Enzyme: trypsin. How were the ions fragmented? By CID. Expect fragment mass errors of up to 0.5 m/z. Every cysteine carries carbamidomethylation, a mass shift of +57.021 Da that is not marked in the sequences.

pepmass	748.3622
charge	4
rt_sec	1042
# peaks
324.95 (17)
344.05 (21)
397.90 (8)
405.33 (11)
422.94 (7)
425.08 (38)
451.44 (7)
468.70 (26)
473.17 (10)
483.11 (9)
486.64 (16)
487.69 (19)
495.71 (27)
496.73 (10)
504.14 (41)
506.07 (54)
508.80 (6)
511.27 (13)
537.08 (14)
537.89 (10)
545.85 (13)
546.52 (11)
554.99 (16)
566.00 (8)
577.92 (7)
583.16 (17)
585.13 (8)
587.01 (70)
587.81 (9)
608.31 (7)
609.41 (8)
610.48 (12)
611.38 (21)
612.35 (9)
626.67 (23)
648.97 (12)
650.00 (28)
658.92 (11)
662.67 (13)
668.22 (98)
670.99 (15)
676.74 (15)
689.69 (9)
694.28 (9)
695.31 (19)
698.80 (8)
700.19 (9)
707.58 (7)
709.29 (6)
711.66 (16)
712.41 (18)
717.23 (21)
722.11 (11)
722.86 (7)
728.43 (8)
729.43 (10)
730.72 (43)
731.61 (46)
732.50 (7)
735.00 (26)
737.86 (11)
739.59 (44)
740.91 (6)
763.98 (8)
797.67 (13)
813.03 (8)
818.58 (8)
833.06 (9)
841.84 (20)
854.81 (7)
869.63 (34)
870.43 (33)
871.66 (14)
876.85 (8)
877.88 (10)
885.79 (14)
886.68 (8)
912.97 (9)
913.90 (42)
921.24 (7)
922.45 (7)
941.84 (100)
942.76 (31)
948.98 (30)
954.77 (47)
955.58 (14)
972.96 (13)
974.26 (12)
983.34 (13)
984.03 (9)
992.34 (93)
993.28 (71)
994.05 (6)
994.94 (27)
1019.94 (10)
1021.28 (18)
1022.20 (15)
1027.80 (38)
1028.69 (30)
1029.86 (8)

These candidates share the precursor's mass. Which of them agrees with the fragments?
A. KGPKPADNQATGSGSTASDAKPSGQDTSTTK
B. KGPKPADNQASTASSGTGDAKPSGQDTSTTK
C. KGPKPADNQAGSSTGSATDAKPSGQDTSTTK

KGPKPADNQATGSGSTASDAKPSGQDTSTTK, labeled A.

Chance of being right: 99%
Interpreted peaks: 913.90 -> y19 2+, 941.84 -> y20 2+, 992.34 -> y21 2+, 1027.80 -> y22 2+, 694.28 -> b7, 554.99 -> b11 2+, 698.80 -> b15 2+